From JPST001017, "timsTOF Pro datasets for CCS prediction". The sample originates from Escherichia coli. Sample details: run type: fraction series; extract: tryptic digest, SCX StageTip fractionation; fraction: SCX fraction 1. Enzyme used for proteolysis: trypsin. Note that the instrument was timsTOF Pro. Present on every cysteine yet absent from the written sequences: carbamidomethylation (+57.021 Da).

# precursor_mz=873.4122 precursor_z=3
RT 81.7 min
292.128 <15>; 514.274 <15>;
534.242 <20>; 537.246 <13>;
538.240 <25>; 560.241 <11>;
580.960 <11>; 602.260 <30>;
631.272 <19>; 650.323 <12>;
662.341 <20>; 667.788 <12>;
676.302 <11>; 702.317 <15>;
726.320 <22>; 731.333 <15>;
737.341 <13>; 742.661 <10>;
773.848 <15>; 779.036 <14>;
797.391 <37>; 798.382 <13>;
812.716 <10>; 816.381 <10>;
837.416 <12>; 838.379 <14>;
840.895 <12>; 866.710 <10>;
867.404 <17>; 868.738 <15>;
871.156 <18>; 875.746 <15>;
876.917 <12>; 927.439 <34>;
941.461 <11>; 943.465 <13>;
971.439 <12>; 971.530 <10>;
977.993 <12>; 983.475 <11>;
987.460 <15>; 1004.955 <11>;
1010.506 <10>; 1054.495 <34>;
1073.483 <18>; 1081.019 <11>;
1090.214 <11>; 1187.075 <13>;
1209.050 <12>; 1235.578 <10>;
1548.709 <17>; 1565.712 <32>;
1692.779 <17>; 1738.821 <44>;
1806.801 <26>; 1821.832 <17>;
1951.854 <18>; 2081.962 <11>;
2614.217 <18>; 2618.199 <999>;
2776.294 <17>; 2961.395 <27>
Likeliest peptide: (pyro)-QRYEAAKDEEFTLQEFLTTCR (firm)
Mods: cyclisation to pyroglutamate on the N-terminus
Chemical formula: C114H172N30O39S
Calculated monoisotopic mass: 2617.2119 Da
Precursor error: +1.1 ppm
Bonds covered: 10 of 20
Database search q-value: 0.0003
Protein match: Serine/threonine kinase YeaG (yeaG, P0ACY5)
Position in protein: 9-29
Observed mass: 2617.215 Da
Explained peaks:
2618.199	precursor
797.391	y6
927.439	b8-18
1054.495	y8
602.260	b10^2
726.320	b12^2
631.272	b5
1951.854	b16-17
1692.779	b14
1821.832	b15
867.404	precursor-18^3
702.317	b6
773.848	b13-18^2
838.379	b14-17^2
537.246	y4
650.323	y5
2081.962	b17
560.241	b4